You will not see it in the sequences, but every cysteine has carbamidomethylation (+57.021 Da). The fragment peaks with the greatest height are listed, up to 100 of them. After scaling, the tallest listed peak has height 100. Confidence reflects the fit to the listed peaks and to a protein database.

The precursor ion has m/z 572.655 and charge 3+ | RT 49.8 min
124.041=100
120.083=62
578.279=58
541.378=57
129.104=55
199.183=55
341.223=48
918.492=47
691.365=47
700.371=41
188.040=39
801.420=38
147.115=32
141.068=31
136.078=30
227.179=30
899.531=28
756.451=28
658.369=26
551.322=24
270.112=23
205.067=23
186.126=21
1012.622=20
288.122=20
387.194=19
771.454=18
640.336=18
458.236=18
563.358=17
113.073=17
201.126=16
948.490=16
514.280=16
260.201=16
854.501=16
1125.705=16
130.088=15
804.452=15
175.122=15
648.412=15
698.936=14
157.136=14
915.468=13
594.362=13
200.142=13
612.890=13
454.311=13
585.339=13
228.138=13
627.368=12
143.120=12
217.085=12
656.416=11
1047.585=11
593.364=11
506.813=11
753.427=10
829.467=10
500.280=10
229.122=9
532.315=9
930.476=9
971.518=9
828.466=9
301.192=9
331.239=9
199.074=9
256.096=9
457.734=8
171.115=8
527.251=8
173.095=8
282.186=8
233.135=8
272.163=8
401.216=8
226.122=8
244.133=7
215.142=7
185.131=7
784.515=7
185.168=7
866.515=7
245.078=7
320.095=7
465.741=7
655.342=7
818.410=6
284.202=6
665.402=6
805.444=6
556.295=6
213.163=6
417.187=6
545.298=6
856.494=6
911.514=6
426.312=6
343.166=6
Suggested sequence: GM[+15.9949]DTAVLIDKDPLALK (very high)
Bond coverage: 13 of 15 | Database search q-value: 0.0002
Fragment assignments: [(147.115, "y1"), (260.201, "y2"), (331.239, "y3"), (541.378, "y5"), (656.416, "y6"), (784.515, "y7"), (899.531, "y8"), (1012.622, "y9"), (506.813, "y9++"), (1125.705, "y10"), (563.358, "y10++"), (612.890, "y11++"), (648.412, "y12++"), (698.936, "y13++"), (756.451, "y14++"), (205.067, "b2"), (320.095, "b3"), (129.104, "y1-H2O"), (130.088, "y1-NH3"), (426.312, "y4-H2O"), (141.068, "b2-CH4SO"), (256.096, "b3-CH4SO"), (527.251, "b6-CH4SO"), (640.336, "b7-CH4SO"), (753.427, "b8-CH4SO"), (551.322, "precursor-CH4SO+++")]

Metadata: The sample: material: bacterial cells; medium: meat simulation medium; time: exponential growth phase. The digesting enzyme was trypsin. Instrument: Q Exactive HF-X, HCD.